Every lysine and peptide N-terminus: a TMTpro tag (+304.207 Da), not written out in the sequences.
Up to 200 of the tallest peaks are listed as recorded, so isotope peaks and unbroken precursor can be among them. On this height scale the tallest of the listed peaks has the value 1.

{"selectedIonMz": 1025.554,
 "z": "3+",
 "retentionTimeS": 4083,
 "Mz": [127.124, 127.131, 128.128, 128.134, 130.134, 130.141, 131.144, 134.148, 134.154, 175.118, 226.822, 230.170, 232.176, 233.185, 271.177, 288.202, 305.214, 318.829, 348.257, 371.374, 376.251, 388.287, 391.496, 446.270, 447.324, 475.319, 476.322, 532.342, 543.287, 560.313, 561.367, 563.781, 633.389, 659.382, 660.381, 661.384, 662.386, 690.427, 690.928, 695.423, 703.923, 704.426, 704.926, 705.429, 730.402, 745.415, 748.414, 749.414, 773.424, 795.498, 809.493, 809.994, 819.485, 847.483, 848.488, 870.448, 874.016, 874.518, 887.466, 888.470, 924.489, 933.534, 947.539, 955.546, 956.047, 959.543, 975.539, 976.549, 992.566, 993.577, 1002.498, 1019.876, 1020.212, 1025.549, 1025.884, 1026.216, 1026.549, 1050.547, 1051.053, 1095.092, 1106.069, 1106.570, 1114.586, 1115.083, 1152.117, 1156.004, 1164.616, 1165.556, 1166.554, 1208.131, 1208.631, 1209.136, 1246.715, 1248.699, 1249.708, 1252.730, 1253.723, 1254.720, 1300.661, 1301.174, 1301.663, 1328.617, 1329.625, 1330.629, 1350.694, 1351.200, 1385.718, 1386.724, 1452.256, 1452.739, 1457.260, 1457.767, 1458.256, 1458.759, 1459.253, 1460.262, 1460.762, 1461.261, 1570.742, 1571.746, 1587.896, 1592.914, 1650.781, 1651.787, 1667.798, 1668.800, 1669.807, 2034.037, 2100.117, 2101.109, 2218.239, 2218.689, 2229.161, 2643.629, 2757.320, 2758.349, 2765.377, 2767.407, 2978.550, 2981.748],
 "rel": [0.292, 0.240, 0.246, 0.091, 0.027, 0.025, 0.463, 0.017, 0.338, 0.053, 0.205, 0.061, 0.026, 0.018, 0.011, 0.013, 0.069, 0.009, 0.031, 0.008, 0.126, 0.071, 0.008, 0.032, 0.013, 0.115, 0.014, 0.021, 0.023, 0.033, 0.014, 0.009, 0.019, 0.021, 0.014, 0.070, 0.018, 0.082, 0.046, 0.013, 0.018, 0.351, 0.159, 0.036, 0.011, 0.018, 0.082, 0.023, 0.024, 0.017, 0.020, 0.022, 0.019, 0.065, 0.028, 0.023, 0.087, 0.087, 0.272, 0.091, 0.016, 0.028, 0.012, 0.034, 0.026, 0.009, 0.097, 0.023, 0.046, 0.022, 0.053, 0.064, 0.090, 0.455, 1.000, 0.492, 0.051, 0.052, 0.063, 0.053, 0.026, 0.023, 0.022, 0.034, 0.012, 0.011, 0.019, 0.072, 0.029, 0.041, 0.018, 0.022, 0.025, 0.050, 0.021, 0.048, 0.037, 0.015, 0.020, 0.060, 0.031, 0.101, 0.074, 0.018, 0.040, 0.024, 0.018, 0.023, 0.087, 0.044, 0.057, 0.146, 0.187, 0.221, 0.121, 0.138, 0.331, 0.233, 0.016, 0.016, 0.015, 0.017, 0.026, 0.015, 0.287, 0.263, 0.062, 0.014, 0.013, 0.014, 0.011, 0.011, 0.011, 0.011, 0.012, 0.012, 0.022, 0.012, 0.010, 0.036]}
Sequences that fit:
1. AVGESVQKPLEYYDNNVNGTLR, 99%
Molecular formula: C123[13C]14H218N32[15N]4O43
Theoretical neutral mass: 3073.6330 Da
Explained intensity: 72%
Stretches of unproven order: G19-T20
Peaks accounted for: precursor+++ M+1 (1025.88); precursor+++ M+2 (1026.22); reporter ion (131.14); precursor+++ (1025.55); b8++ (704.43); reporter ion (134.15); reporter ion (127.12); y14 (1667.80); y8 (887.47); y14 M+1 (1668.80); reporter ion (128.13); reporter ion (127.13); b8++ M+1 (704.93); b1 (376.25); b2 (475.32); y11 (1328.62); b7 (975.54); reporter ion (128.13); y8 M+1 (888.47); precursor-NH3+++ M+1 (1020.21); b11++ M+1 (874.52); b11++ (874.02); b5 (748.41); y11 M+1 (1329.63); y10 (1165.56); b4 (661.38); intact tag (305.21); b6 (847.48); precursor-NH3+++ (1019.88); y15++ M+1 (1051.05); y14 M+2 (1669.81); y20++ M+1 (1301.17); y9 (1002.50); y1 (175.12); y15++ (1050.55); precursor+++ M+3 (1026.55); b8++ M+2 (705.43); b12++ (955.55); y16++ M+1 (1115.08); y5 (560.31); y4 (446.27); a1 (348.26); y10 M+1 (1166.55); b6 M+1 (848.49); reporter ion (130.13); y14-NH3 (1650.78); y16-NH3++ (1106.07); b12++ M+1 (956.05); reporter ion (130.14); y7 (773.42); y8-NH3 (870.45); b5 M+1 (749.41); y16-NH3++ M+1 (1106.57); b7 M+1 (976.55); y5-NH3 (543.29); b10++ M+1 (809.99); y16++ (1114.59); b3 (532.34); y6 (659.38); y20++ (1300.66); b10++ (809.49); a6 (819.49); a4 (633.39); b4 M+1 (662.39); b20-NH3++ (1385.72); y11 M+2 (1330.63); reporter ion (134.15); y13 (1570.74); y13 M+1 (1571.75); y14-NH3 M+1 (1651.79); y6 M+1 (660.38); b2 M+1 (476.32); int. QK (561.37); y15 M+1 (2101.11); y2 (288.20); y15 (2100.12); b8-H2O++ (695.42); a2 (447.32); b5-H2O (730.40); y2-NH3 (271.18)

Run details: Protease used: trypsin. These spectra were measured on Orbitrap Fusion Lumos.